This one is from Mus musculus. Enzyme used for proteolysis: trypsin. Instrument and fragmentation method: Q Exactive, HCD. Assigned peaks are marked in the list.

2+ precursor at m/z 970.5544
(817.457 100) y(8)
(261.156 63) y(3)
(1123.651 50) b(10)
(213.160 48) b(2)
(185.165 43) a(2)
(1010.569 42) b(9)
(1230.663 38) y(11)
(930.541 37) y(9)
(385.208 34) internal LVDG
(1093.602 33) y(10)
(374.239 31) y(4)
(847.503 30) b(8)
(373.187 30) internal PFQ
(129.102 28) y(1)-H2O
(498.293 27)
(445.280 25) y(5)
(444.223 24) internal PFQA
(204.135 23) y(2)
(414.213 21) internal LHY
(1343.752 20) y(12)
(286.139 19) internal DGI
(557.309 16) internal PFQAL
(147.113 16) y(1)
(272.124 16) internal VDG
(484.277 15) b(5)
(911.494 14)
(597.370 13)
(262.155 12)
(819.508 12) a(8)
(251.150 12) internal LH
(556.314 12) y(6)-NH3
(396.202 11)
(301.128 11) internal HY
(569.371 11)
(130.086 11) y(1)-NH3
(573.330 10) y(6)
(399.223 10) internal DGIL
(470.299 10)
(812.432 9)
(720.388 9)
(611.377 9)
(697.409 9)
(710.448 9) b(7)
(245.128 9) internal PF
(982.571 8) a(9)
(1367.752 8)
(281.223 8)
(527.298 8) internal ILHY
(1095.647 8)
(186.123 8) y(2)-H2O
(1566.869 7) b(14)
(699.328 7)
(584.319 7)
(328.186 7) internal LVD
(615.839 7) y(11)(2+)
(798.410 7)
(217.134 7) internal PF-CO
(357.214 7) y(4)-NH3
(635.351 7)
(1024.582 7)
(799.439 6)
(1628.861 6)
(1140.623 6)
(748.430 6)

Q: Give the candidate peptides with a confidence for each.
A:
* VLVDGILHYLPFQALGGK | near certain, 99%

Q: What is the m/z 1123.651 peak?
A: Ion b(10) is the peak at m/z 1123.651: the first 10 residues (VLVDGILHYL), charge 1+.

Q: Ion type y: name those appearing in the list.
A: y1, y2, y3, y4, y5, y6, y8, y9, y10, y11 and y12.

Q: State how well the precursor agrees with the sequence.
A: The error is +0.6 ppm, given a calculated m/z of 970.5538.